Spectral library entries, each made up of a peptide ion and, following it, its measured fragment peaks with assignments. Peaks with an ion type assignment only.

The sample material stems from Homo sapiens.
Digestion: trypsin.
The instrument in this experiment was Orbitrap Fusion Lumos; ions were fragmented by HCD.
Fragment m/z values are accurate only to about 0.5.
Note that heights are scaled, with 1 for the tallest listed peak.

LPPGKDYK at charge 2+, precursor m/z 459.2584
m/z 129.12 intensité 0.35 y1-H2O;
m/z 147.15 intensité 0.16 y1;
m/z 183.12 intensité 0.41 a2;
m/z 211.19 intensité 0.24 b2;
m/z 292.23 intensité 0.04 y2-H2O;
m/z 310.14 intensité 0.30 y2;
m/z 354.26 intensité 0.10 y6^2;
m/z 393.85 intensité 0.24 y7-H2O^2;
m/z 402.89 intensité 0.78 y7^2;
m/z 425.27 intensité 0.06 y3;
m/z 450.52 intensité 0.10 parent-H2O^2;
m/z 608.34 intensité 0.04 b6;
m/z 610.28 intensité 0.05 y5;
m/z 689.36 intensité 0.08 y6-H2O;
m/z 707.44 intensité 1.00 y6;
m/z 708.40 intensité 0.39 y6+i;
m/z 804.38 intensité 0.16 y7;
m/z 805.48 intensité 0.05 y7+i
Conf.: 0.99

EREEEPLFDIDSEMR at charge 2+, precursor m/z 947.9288
m/z 175.09 intensité 0.21 y1;
m/z 306.17 intensité 0.44 y2;
m/z 398.15 intensité 0.12 b3-NH3;
m/z 522.20 intensité 0.63 y4;
m/z 523.21 intensité 0.13 y4+i;
m/z 544.20 intensité 0.17 b4;
m/z 673.29 intensité 0.31 b5;
m/z 674.31 intensité 0.12 b5+i;
m/z 750.34 intensité 0.44 y6;
m/z 751.42 intensité 0.10 y6+i;
m/z 883.40 intensité 0.40 b7;
m/z 938.89 intensité 1.00 parent-H2O^2;
m/z 1030.56 intensité 0.11 b8;
m/z 1127.42 intensité 0.11 b9-H2O;
m/z 1145.55 intensité 0.56 b9;
m/z 1146.63 intensité 0.22 b9+i;
m/z 1222.60 intensité 0.69 y10;
m/z 1223.60 intensité 0.24 y10+i;
m/z 1351.71 intensité 0.16 y11;
m/z 1373.66 intensité 0.68 b11;
m/z 1374.70 intensité 0.31 b11+i;
m/z 1589.69 intensité 0.18 b13;
m/z 1590.64 intensité 0.13 b13+i
Conf.: 0.99

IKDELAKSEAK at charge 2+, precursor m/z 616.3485
m/z 129.11 intensité 1.00 y1-H2O;
m/z 147.05 intensité 0.12 y1;
m/z 218.21 intensité 0.22 y2;
m/z 225.13 intensité 0.04 b2-NH3;
m/z 242.22 intensité 0.14 b2;
m/z 357.23 intensité 0.10 b3;
m/z 416.21 intensité 0.04 y4-H2O;
m/z 434.23 intensité 0.12 y4;
m/z 486.20 intensité 0.07 b4;
m/z 495.78 intensité 0.09 y9^2;
m/z 560.03 intensité 0.68 y10^2;
m/z 562.30 intensité 0.11 y5;
m/z 563.23 intensité 0.04 y5+i;
m/z 599.39 intensité 0.08 b5;
m/z 633.37 intensité 0.17 y6;
m/z 634.39 intensité 0.05 y6+i;
m/z 670.38 intensité 0.05 b6;
m/z 746.45 intensité 0.13 y7;
m/z 747.41 intensité 0.05 y7+i;
m/z 875.54 intensité 0.19 y8;
m/z 876.53 intensité 0.06 y8+i;
m/z 972.50 intensité 0.10 y9-H2O;
m/z 973.48 intensité 0.13 y9-NH3;
m/z 974.47 intensité 0.06 y9-NH3+i;
m/z 990.56 intensité 0.87 y9;
m/z 991.54 intensité 0.39 y9+i;
m/z 1014.57 intensité 0.10 b9;
m/z 1015.53 intensité 0.06 b9+i;
m/z 1085.58 intensité 0.09 b10;
m/z 1118.61 intensité 0.06 y10
Conf.: 0.99